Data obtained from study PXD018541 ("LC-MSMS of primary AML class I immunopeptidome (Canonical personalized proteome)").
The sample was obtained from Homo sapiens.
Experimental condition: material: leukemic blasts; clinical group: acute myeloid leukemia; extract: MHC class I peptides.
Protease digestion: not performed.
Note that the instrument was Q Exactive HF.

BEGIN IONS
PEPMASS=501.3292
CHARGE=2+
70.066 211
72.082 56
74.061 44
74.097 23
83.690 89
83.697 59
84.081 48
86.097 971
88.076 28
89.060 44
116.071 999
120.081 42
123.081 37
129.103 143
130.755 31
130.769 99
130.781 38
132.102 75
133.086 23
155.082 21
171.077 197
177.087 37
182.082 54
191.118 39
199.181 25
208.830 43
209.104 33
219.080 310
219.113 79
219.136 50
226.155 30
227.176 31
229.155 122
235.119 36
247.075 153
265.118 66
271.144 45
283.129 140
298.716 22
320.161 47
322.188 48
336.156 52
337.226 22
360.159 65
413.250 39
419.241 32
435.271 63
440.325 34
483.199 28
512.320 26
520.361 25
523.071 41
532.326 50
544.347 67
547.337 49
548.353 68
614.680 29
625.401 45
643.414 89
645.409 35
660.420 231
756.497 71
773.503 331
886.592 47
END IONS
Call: KPHAIIILP, probability 0.99
Modifications: none | Elemental formula: C49H84N12O10 | Precursor mass error: +0.5 ppm | Source protein: Mitogen-activated protein kinase kinase kinase kinase 4 (MAP4K4, O95819) | Protein positions: 1118-1126 | Taxon: Homo sapiens | Measured neutral mass: 1000.644 Da | Residues whose order the peaks leave open: K1-P2, H3-I5
Labelled peaks: 70.066 = immonium P, 84.081 = immonium K-17, 86.097 = immonium L/I, 116.071 = y1, 199.181 = int(II-28), 209.104 = int(HA), 226.155 = b2, 227.176 = int(II), 229.155 = y2, 235.119 = int(PH), 322.188 = int(HAI), 419.241 = int(PHAI), 435.271 = int(HAII), 532.326 = int(PHAII), 547.337 = b5, 645.409 = int(PHAIII), 660.420 = b6, 773.503 = b7, 886.592 = b8